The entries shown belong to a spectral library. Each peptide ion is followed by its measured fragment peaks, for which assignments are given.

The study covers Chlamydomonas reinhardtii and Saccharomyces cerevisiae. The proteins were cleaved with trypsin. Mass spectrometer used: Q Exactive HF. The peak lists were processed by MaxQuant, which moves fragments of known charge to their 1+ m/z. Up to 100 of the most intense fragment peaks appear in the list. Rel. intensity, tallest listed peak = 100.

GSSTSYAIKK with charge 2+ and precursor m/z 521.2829
72.081 12
74.061 12 immonium T
84.045 4
84.081 33 immonium K-NH3
85.011 5
86.097 20 immonium L/I
99.056 30
102.055 5
103.039 8
110.072 13
112.087 5
114.043 8
116.071 7
117.066 54 a2
122.081 5
127.050 6 b2-H2O
129.066 5
129.102 98 y1-H2O
130.087 32 y1-NH3
131.082 5
134.994 4
136.076 17 immonium Y
143.081 17
143.118 4
145.061 62 b2
147.076 9 int SS-CO
147.113 61 y1
153.066 5
155.082 8
157.061 5 int SS-H2O
158.093 5
159.077 7
161.092 23 int ST-CO
167.055 20
168.077 7
169.061 4
171.077 22 int ST-H2O
172.109 5
175.072 7 int SS
175.119 42
178.053 13
183.057 5
186.088 6
187.143 6
189.087 18 int ST
196.072 21
210.025 10
214.082 45 b3-H2O
223.108 32
223.840 6
232.094 6 b3
240.098 8
242.186 16 int IK
246.182 6
257.197 13 y2-H2O
258.109 11
269.124 6
275.208 65 y2
277.155 11
297.120 15
299.061 47
301.059 34
315.130 14 b4-H2O
322.139 29 int SYA
338.182 6
346.973 6
355.214 5 y6²⁺
360.236 5
361.024 6
384.144 5
388.289 16 y3
396.734 8 y7-H2O²⁺
405.741 10 y7²⁺
417.035 7
422.732 21
423.186 9 int TSYA
423.239 4
435.225 6 int SYAI
440.248 5 y8-H2O²⁺
459.328 35 y4
485.357 26
485.760 6
492.207 6
505.230 6
507.236 22
512.276 5 precursor-H2O²⁺
524.259 21
540.257 5
546.341 5
592.267 7
622.390 45 y5
661.363 7
709.424 100 y6
790.403 8
810.471 51 y7
844.455 6
861.485 23
897.504 73 y8
984.539 14 y9
1005.530 14
Probability correct: 0.99

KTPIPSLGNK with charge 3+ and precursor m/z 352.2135
84.081 62 immonium K-NH3
85.011 10
86.097 100 immonium L/I
87.045 14
92.017 4
95.050 4
97.065 4
98.072 5
99.044 4
103.022 5
103.039 14
110.072 10
113.060 8
115.021 6
115.087 6
117.055 5
120.081 54
122.081 27
123.081 14
125.096 5
129.055 13
129.102 75 y1-H2O
130.087 11 y1-NH3
131.070 7
134.993 9
136.076 26
138.091 4
141.091 15
143.016 4
143.118 3
147.066 3
147.113 25 y1
149.081 4
150.108 9
151.075 4
157.097 7
160.043 23
167.082 3
169.086 6
171.113 4
172.134 4
173.063 4
173.130 8
175.119 14
176.020 5
178.054 6
181.134 10
183.149 18
185.094 8
185.129 5
187.096 36
198.116 12
198.137 12
199.060 7
199.109 7
199.182 3
201.124 5
206.650 22
209.093 5
210.026 6
211.145 9
212.041 10
212.141 8 b2-H2O
213.123 4 b2-NH3
217.134 9
223.640 5
226.119 8
227.150 4
230.150 8 b2
233.129 6
237.042 7
243.123 14
244.130 6 y2-NH3
261.155 9 y2
270.167 9
279.168 22
283.141 9
293.137 7
298.140 8
318.177 34 y3
327.202 23 b3
334.112 17
344.229 8
375.234 4
395.266 6
412.293 6 a4
422.276 12 b4-H2O
423.263 6 b4-NH3
431.261 19 y4
440.286 20 b4
442.278 27
452.211 3
459.246 7
460.277 4
518.294 31 y5
528.277 23
557.329 11
597.330 12 y6-H2O
606.319 7
615.347 34 y6
Probability correct: 0.99